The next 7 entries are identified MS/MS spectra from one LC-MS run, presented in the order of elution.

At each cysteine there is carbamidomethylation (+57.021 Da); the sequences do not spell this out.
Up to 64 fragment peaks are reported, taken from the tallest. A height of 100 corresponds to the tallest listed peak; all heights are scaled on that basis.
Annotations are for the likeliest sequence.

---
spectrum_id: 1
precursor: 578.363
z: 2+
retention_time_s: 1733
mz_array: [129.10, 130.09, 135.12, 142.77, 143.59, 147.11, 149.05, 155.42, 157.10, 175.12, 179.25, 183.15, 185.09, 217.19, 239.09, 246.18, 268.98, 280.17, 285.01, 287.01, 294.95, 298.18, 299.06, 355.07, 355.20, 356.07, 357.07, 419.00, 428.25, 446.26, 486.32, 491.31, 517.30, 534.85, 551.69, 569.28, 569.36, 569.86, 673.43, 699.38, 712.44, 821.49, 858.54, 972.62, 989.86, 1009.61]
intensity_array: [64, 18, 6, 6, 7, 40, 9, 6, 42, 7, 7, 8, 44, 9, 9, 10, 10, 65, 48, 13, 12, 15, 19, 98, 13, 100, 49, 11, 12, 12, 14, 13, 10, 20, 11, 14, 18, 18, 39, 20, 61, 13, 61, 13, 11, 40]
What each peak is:
| m/z | ion |
|---|---|
| 147.11 | y1 +K |
| 246.18 | y2 +V |
| 446.26 | y4 +EA |
| 673.43 | y6 +VK |
| 858.54 | y8 +GK |
| 486.32 | y9++ +L |
| 534.85 | y10++ +P |
| 185.09 | b2 +SP |
| 298.18 | b3 +L |
| 355.20 | b4 +G |
| 1009.61 | b10 |
| 129.10 | y1-H2O |
| 130.09 | y1-NH3 |
| 428.25 | y4-H2O |
| 280.17 | b3-H2O |
| 821.49 | b8-H2O |
| 157.10 | a2 |
| 569.36 | prec-H2O++ |
| 569.86 | prec-H2O++ M+1 |
Plausible peptides:
  SPLGKVKEAVK | 0.99
Taxon: Homo sapiens

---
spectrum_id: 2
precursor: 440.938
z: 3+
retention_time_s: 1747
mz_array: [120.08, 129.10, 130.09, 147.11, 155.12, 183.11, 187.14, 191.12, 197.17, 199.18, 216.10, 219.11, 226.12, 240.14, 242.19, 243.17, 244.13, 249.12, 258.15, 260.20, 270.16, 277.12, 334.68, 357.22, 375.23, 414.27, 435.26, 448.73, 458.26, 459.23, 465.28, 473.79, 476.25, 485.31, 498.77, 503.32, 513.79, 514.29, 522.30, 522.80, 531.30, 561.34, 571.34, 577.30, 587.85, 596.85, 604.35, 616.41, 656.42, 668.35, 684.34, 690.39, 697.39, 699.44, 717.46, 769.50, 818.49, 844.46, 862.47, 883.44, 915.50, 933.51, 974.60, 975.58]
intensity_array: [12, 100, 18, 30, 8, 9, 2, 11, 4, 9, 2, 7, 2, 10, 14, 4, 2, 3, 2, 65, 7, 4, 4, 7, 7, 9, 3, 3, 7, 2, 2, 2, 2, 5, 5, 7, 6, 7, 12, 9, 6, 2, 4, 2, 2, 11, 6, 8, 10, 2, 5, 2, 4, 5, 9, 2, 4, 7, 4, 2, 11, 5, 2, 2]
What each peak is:
| m/z | ion |
|---|---|
| 147.11 | y1 +K |
| 260.20 | y2 +L |
| 375.23 | y3 +D |
| 503.32 | y4 +K |
| 616.41 | y5 +L |
| 717.46 | y6 +T |
| 974.60 | y8 +EK |
| 561.34 | y9++ +F |
| 596.85 | y10++ +A |
| 476.25 | b4 |
| 604.35 | b5 +K |
| 818.49 | b7 +TL |
| 473.79 | b8++ +K |
| 531.30 | b9++ +D |
| 587.85 | b10++ +L |
| 129.10 | y1-H2O |
| 130.09 | y1-NH3 |
| 242.19 | y2-H2O |
| 243.17 | y2-NH3 |
| 357.22 | y3-H2O |
| 485.31 | y4-H2O |
| 699.44 | y6-H2O |
| 414.27 | y7-H2O++ |
| 183.11 | b2-NH3 |
| 459.23 | b4-NH3 |
| 465.28 | b8-NH3++ |
| 522.30 | b9-H2O++ |
| 522.80 | b9-NH3++ |
| 435.26 | prec-NH3+++ |
| 191.12 | internal AF-CO |
| 219.11 | internal AF |
| 240.14 | internal EK-H2O |
| 244.13 | internal KD |
| 249.12 | internal FE-CO |
| 258.15 | internal EK |
| 277.12 | internal FE |
| 120.08 | imm. F |
Plausible peptides:
  KAFEKTLKDLK | 0.99

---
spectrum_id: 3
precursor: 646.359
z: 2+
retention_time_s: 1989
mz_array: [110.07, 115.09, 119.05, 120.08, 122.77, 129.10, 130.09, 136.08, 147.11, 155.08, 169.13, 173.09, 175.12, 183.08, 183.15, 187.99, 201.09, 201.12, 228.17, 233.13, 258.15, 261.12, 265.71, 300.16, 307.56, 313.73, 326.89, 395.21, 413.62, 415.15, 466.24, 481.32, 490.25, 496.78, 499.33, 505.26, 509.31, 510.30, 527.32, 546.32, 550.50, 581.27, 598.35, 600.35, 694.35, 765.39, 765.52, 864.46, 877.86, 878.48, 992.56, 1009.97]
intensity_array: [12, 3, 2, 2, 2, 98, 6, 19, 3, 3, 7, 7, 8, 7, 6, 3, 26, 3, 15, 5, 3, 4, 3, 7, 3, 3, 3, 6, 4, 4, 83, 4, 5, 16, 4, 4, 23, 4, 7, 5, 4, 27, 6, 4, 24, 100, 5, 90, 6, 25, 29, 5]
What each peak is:
| m/z | ion |
|---|---|
| 175.12 | y1 +R |
| 395.21 | y3 +GY |
| 466.24 | y4 +A |
| 581.27 | y5 +D |
| 694.35 | y6 +I |
| 765.39 | y7 +A |
| 864.46 | y8 +V |
| 992.56 | y9 +K |
| 496.78 | y9++ |
| 546.32 | y10++ +V |
| 201.09 | b2 +EA |
| 300.16 | b3 +V |
| 527.32 | b5 +KV |
| 183.08 | b2-H2O |
| 509.31 | b5-H2O |
| 173.09 | a2 |
| 499.33 | a5 |
| 228.17 | internal VK |
| 136.08 | imm. Y |
Plausible peptides:
  EAVKVAIDAGYR | 0.99
Taxon: Homo sapiens

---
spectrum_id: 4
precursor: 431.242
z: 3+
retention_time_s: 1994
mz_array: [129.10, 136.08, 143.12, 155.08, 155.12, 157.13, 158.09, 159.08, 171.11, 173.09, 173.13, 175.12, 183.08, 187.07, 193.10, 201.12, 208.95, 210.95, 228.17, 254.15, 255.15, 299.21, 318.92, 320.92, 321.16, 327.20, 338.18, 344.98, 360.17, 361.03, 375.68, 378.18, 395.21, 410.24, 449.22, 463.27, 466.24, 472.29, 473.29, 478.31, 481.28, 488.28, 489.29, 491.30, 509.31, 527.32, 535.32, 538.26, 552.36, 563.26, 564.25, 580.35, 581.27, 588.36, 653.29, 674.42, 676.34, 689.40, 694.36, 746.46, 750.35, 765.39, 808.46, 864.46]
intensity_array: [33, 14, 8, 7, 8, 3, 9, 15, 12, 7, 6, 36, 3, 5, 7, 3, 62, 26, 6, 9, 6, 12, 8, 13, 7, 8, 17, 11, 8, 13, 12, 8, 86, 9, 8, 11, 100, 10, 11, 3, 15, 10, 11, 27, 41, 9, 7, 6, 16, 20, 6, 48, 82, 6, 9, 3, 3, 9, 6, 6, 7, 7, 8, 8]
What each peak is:
| m/z | ion |
|---|---|
| 175.12 | y1 +R |
| 338.18 | y2 +Y |
| 395.21 | y3 +G |
| 466.24 | y4 +A |
| 581.27 | y5 +D |
| 694.36 | y6 +I |
| 765.39 | y7 +A |
| 864.46 | y8 +V |
| 527.32 | b5 |
| 158.09 | y1-NH3 |
| 321.16 | y2-NH3 |
| 378.18 | y3-NH3 |
| 449.22 | y4-NH3 |
| 563.26 | y5-H2O |
| 676.34 | y6-H2O |
| 183.08 | b2-H2O |
| 410.24 | b4-H2O |
| 509.31 | b5-H2O |
| 580.35 | b6-H2O |
| 808.46 | b8-H2O |
| 173.09 | a2 |
| 143.12 | internal AV-CO |
| 159.08 | internal DA-CO |
| 171.11 | internal AV |
| 187.07 | internal DA |
| 228.17 | internal VK |
| 299.21 | internal AVK |
| 136.08 | imm. Y |
Plausible peptides:
  EAVKVAIDAGYR | 0.99
Taxon: Homo sapiens

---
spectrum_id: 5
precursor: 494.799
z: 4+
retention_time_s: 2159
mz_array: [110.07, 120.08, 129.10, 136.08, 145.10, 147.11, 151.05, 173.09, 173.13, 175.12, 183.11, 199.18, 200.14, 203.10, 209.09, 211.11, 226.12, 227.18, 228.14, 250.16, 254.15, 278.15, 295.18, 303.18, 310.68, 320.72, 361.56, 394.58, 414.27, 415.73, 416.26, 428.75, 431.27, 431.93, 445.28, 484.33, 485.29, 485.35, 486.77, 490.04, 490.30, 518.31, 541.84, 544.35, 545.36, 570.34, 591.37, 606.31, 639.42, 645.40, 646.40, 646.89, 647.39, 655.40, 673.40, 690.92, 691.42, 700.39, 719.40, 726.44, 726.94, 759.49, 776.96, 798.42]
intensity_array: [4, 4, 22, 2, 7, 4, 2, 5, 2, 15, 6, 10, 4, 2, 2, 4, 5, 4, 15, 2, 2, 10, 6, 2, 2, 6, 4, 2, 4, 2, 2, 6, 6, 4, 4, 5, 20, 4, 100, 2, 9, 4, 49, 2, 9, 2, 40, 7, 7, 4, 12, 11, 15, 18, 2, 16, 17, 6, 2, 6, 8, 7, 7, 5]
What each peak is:
| m/z | ion |
|---|---|
| 175.12 | y1 +R |
| 303.18 | y2 +Q |
| 416.26 | y3 +I |
| 700.39 | y5 +FH |
| 428.75 | y6++ +R |
| 485.29 | y7++ +I |
| 541.84 | y8++ +L |
| 361.56 | y8+++ |
| 591.37 | y9++ +V |
| 394.58 | y9+++ |
| 655.40 | y10++ +Q |
| 690.92 | y11++ +A |
| 646.89 | y10-NH3++ |
| 490.30 | prec-H2O++++ |
| 110.07 | imm. H |
| 120.08 | imm. F |
| 647.39 | y10-NH3++ M+1 |
| 691.42 | y11++ M+1 |
Plausible peptides:
  HKKTTAQVLIRFHIQR | 0.99
Taxon: Homo sapiens

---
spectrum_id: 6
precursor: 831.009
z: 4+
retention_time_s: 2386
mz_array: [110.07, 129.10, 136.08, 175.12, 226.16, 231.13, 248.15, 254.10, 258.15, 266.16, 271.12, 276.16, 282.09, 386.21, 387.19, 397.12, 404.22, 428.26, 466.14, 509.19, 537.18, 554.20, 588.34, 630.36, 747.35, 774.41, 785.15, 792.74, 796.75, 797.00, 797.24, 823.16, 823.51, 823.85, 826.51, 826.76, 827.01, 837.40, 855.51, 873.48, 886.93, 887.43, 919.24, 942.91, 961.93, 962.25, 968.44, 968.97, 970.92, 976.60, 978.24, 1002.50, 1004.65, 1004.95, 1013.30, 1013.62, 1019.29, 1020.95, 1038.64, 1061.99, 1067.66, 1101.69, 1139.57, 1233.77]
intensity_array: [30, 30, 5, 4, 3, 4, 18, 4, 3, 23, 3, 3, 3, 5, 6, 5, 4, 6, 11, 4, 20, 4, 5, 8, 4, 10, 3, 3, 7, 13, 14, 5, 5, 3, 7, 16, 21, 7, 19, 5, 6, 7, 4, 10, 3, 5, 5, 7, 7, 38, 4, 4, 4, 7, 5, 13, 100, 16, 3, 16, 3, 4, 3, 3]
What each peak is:
| m/z | ion |
|---|---|
| 175.12 | y1 +R |
| 630.36 | y6 |
| 855.51 | y8 +PK |
| 428.26 | y8++ |
| 1067.66 | y10 +VI |
| 919.24 | y24+++ |
| 942.91 | y25+++ +A |
| 976.60 | y26+++ +T |
| 1019.29 | y27+++ +K |
| 1061.99 | y28+++ +K |
| 266.16 | b2 +HK |
| 785.15 | b20+++ |
| 1233.77 | b21++ +I |
| 248.15 | b2-H2O |
| 826.51 | prec-H2O++++ |
| 826.76 | prec-NH3++++ |
| 226.16 | internal PK |
| 110.07 | imm. H |
| 827.01 | prec-NH3++++ M+1 |
Plausible peptides:
  HKKTAAQVLIRFHIQRNVIVIPKSVTPAR | 0.90
Taxon: Homo sapiens

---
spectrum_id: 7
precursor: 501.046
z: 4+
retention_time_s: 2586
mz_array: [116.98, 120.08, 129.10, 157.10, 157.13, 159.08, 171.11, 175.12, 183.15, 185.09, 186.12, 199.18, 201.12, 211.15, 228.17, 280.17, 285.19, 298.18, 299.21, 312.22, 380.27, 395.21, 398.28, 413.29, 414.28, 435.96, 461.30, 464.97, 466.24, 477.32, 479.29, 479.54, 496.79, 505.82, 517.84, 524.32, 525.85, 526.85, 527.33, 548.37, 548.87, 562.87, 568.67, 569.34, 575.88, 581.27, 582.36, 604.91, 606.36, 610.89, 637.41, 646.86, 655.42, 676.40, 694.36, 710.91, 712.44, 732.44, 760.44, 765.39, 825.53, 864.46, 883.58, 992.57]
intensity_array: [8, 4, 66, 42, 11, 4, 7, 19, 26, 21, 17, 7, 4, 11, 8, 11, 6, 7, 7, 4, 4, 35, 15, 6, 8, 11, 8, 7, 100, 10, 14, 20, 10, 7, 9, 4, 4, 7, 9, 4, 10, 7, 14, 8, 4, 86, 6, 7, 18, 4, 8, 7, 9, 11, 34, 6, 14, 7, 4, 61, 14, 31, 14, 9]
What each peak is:
| m/z | ion |
|---|---|
| 175.12 | y1 +R |
| 395.21 | y3 +GY |
| 466.24 | y4 +A |
| 581.27 | y5 +D |
| 694.36 | y6 +I |
| 765.39 | y7 +A |
| 864.46 | y8 +V |
| 992.57 | y9 +K |
| 496.79 | y9++ |
| 568.67 | y16+++ |
| 606.36 | y17+++ +L |
| 479.29 | y18++++ +P |
| 185.09 | b2 +SP |
| 298.18 | b3 +L |
| 582.36 | b6 +GKV |
| 280.17 | b3-H2O |
| 157.10 | a2 |
| 171.11 | internal LG |
| 183.15 | internal PL-CO |
| 186.12 | internal GK |
| 211.15 | internal PL |
| 228.17 | internal KV |
| 285.19 | internal GKV |
| 299.21 | internal LGK |
| 398.28 | internal LGKV |
| 479.54 | y18++++ M+1 |
Plausible peptides:
  SPLGKVKEAVKVAIDAGYR | 0.99
Taxon: Homo sapiens

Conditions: The sample under study is from Homo sapiens. Digest: trypsin. Fragmentation mode: HCD.